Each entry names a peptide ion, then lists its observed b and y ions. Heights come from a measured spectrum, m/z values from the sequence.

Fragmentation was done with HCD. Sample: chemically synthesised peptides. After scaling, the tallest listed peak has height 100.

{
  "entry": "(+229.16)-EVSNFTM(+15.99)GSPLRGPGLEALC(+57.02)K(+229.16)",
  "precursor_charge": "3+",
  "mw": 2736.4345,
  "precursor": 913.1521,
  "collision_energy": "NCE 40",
  "peaks": [[359.213,100,"b1"],[376.276,48,"y1"],[458.281,45,"b2"],[536.306,39,"y2"],[545.313,30,"b3"],[587.329,2,"y9++"],[649.390,19,"y3"],[659.356,44,"b4"],[665.379,3,"y10++"],[720.428,28,"y4"],[770.448,14,"y12++"],[806.425,26,"b5"],[813.964,2,"y13++"],[842.474,11,"y14++"],[849.470,16,"y5"],[907.472,15,"b6"],[962.554,6,"y6"],[1019.576,8,"y7"],[1054.508,1,"b7"],[1116.628,15,"y8"],[1173.650,19,"y9"]]
}

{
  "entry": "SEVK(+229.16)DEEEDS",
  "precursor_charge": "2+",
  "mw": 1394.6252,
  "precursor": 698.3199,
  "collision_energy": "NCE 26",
  "peaks": [[106.050,11,"y1"],[217.082,100,"b2"],[221.077,26,"y2"],[316.150,19,"b3"],[350.119,29,"y3"],[479.162,18,"y4"],[523.764,60,"b7++"],[588.285,48,"b8++"],[645.799,91,"b9++"],[673.408,64,"b4"],[788.435,29,"b5"],[917.478,72,"b6"],[1046.520,53,"b7"],[1080.489,33,"y7"],[1179.558,22,"y8"]]
}

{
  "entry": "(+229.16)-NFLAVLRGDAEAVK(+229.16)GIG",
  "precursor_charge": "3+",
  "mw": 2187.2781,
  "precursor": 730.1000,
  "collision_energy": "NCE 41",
  "peaks": [[189.123,8,"y2"],[344.213,59,"b1"],[491.282,48,"b2"],[522.332,12,"b7++"],[603.403,53,"y4"],[604.366,47,"b3"],[608.356,92,"b9++"],[675.403,100,"b4"],[702.471,27,"y5"],[708.396,44,"b11++"],[743.914,27,"b12++"],[773.508,39,"y6"],[774.471,80,"b5"],[792.967,15,"y14++"],[793.449,20,"b13++"],[887.555,26,"b6"],[902.551,13,"y7"],[923.043,20,"y16++"],[973.588,29,"y8"],[1145.636,32,"y10"],[1215.705,12,"b9"],[1415.784,13,"b11"]]
}

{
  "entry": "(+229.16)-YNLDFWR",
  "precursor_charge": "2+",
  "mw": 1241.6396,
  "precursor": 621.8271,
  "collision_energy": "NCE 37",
  "peaks": [[175.119,43,"y1"],[361.198,5,"y2"],[393.234,12,"b1"],[507.276,19,"b2"],[508.267,72,"y3"],[620.361,10,"b3"],[623.294,4,"y4"],[735.387,100,"b4"],[736.378,27,"y5"],[850.421,11,"y6"],[882.456,27,"b5"]]
}

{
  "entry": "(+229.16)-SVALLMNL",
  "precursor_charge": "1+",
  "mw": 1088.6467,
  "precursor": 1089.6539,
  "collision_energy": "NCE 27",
  "peaks": [[246.145,1,"y2"],[317.202,6,"b1"],[377.185,1,"y3"],[416.271,22,"b2"],[487.308,37,"b3"],[600.392,73,"b4"],[713.476,100,"b5"],[773.459,1,"y7"],[844.516,60,"b6"],[958.559,34,"b7"]]
}

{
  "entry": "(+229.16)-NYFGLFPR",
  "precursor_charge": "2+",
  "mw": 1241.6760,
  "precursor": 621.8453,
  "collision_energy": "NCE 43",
  "peaks": [[175.119,27,"y1"],[272.172,30,"y2"],[344.213,44,"b1"],[419.240,8,"y3"],[507.276,39,"b2"],[532.324,4,"y4"],[589.346,12,"y5"],[654.345,24,"b3"],[711.366,100,"b4"],[736.414,11,"y6"],[824.450,39,"b5"],[899.477,11,"y7"],[971.519,6,"b6"]]
}

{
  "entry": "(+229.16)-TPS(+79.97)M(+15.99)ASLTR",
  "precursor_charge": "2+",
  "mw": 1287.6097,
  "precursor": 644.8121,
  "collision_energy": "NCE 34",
  "peaks": [[175.119,52,"y1"],[276.167,7,"y2"],[331.218,100,"b1"],[389.251,9,"y3"],[476.283,9,"y4"],[479.707,3,"y8++"],[547.320,13,"y5"],[694.355,8,"y6"]]
}

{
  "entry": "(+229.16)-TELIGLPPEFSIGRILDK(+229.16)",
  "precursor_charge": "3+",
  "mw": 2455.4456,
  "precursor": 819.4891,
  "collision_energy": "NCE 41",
  "peaks": [[331.218,25,"b1"],[376.276,63,"y1"],[437.290,1,"y5++"],[460.260,83,"b2"],[465.800,2,"y6++"],[491.303,14,"y2"],[522.342,4,"y7++"],[565.858,2,"y8++"],[573.345,69,"b3"],[604.387,15,"y3"],[639.393,20,"y9++"],[686.429,35,"b4"],[703.914,2,"y10++"],[717.471,13,"y4"],[743.450,100,"b5"],[752.440,13,"y11++"],[800.967,59,"y12++"],[856.534,50,"b6"],[870.498,4,"b14++"],[886.019,12,"y14++"],[930.593,2,"y6"],[942.561,5,"y15++"],[999.103,1,"y16++"],[1041.096,4,"b17++"],[1130.709,2,"y8"],[1503.873,5,"y11"],[1600.926,10,"y12"]]
}